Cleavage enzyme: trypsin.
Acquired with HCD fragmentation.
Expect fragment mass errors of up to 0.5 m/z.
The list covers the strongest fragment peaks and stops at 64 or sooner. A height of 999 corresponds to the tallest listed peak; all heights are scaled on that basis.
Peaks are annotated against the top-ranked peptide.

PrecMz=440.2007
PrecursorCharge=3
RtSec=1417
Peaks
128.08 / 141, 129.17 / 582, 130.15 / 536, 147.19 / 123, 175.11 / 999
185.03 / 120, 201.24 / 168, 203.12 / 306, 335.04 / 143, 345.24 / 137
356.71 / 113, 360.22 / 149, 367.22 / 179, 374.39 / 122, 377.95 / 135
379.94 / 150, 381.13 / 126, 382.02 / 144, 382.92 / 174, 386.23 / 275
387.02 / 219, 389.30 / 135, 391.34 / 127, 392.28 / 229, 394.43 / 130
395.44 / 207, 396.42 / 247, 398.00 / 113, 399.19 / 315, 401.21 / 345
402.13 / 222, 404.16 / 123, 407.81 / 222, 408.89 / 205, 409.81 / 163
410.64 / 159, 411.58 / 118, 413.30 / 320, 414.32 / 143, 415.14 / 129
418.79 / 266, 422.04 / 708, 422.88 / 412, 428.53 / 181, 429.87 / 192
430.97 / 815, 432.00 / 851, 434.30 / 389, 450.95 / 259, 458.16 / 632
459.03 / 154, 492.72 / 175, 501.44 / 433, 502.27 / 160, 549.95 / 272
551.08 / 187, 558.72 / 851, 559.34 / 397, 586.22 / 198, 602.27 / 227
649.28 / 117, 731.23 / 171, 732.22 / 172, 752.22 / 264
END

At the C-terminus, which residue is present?
R, that is, arginine.

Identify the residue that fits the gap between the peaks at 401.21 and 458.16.
They sit 56.95 apart, and that matches glycine (G) (residue mass 57.02).

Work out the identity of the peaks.
175.11 → y1 +R
401.21 → y3 +PE
458.16 → y4 +G
586.22 → y5 +Q
386.23 → y6 2+ +K[+57.0215]
501.44 → y8 2+ +TE
558.72 → y9 2+ +D
602.27 → y10 2+ +S
203.12 → b2 +DS
430.97 → b7 2+
185.03 → b2-H2O
450.95 → y7 2+ or b8-H2O 2+
434.30 → p-H2O 3+
459.03 → y4 13C

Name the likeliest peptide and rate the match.
  DSDTEK[+57.0215]QGPER | highly likely

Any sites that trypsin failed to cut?
Missed sites: 0.

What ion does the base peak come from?
The annotation at m/z 175.11 is y1, which stands for the last residue (R), charge 1+.